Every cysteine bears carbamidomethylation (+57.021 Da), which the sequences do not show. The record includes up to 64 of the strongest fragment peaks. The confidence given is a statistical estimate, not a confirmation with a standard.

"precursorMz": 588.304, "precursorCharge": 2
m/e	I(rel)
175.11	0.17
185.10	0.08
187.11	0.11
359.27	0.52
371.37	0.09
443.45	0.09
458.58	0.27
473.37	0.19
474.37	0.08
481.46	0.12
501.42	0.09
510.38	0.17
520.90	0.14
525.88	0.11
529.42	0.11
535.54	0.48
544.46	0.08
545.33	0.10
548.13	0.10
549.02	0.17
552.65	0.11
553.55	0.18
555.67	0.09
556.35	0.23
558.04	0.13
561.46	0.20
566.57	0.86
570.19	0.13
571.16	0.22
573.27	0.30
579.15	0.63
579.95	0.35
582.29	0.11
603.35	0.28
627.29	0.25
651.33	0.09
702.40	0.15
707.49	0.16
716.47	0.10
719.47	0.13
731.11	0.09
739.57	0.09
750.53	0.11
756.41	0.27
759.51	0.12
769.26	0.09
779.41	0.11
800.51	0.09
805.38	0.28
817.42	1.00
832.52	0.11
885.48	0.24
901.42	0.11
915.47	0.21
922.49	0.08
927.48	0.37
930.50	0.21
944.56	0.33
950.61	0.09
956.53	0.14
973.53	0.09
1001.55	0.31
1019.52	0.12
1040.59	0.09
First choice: TIRSDEDLAR (prob. 99%)
Modified residues: none
Chemical formula: C47H82N16O19
Calculated monoisotopic mass: 1174.5942 Da
Matched intensity: 35%
Cleavages seen: 7 of 9
Observed mass: 1174.593 Da
Order not fixed by the main ion series: T1-I2, S4-D5
Ion assignments: 175.11 [y1], 359.27 [y3], 603.35 [y5], 805.38 [y7], 481.46 [y8²⁺], 371.37 [b3], 573.27 [b5], 702.40 [b6], 817.42 [b7], 930.50 [b8], 1001.55 [b9], 556.35 [b5-NH3], 187.11 [a2], 579.15 [prec-H2O²⁺]

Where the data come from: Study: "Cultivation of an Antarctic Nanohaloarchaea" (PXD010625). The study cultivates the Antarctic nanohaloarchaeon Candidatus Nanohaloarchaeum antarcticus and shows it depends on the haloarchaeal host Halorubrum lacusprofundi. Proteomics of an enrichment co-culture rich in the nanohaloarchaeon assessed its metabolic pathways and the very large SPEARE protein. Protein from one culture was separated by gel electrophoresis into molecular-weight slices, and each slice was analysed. Sample conditions: run type: fraction series; organism: Candidatus Nanohaloarchaeum antarcticus with Halorubrum lacusprofundi (enrichment co-culture); material: cells (whole cell protein extract); extract: SDS-PAGE gel slice, in-gel trypsin digest; fraction: gel slice 52-95 kDa. The protease used was trypsin. Which instrument? Orbitrap Fusion Lumos. Fragment tolerance: 0.5 m/z.